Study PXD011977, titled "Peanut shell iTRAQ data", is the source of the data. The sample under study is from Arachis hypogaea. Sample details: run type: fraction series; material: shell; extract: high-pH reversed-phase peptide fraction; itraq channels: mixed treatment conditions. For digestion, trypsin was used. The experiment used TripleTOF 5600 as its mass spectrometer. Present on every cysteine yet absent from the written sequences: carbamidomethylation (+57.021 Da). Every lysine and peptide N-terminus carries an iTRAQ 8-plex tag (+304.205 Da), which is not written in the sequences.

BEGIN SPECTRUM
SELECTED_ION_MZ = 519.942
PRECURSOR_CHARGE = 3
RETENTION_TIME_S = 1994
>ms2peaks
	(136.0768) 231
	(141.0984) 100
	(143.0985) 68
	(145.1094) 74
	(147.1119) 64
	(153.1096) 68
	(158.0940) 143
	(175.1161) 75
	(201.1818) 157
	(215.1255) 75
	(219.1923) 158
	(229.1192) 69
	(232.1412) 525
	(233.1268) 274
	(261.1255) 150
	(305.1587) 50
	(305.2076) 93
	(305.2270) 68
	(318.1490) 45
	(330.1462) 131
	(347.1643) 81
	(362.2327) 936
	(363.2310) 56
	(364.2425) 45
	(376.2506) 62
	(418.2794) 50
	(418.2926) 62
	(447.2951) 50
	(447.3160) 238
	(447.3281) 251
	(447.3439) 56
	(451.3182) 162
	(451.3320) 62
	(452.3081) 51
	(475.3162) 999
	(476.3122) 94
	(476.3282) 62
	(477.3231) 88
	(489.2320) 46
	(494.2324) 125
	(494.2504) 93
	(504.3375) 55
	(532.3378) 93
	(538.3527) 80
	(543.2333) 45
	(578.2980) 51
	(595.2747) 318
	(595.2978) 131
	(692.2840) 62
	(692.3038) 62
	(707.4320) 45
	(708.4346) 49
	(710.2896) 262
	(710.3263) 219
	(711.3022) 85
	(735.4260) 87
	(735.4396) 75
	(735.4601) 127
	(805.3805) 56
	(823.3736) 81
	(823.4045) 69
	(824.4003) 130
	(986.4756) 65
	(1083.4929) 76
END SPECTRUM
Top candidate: GIPYLNTFDGR isolated at M+1
Confidence in the match: low, 60%
Other possibilities: GIPYLN(deam)TFDGR, very low, 25%
A deamidated peptide is hard to tell from a heavier isotope of the unmodified one.
Marked peaks for the first candidate: 475.3162 = b2; 362.2327 = b1; 232.1412 = y2; 595.2747 = y5; 447.3281 = a2; 136.0768 = Imm-Y; 158.0940 = y1-NH3; 330.1462 = y3-NH3; 494.2324 = y4; 347.1643 = y3; 735.4396 = b4; 175.1161 = y1; 692.3038 = y6-NH3; 805.3805 = y7-NH3; 708.4346 = a4 M+1; 707.4320 = a4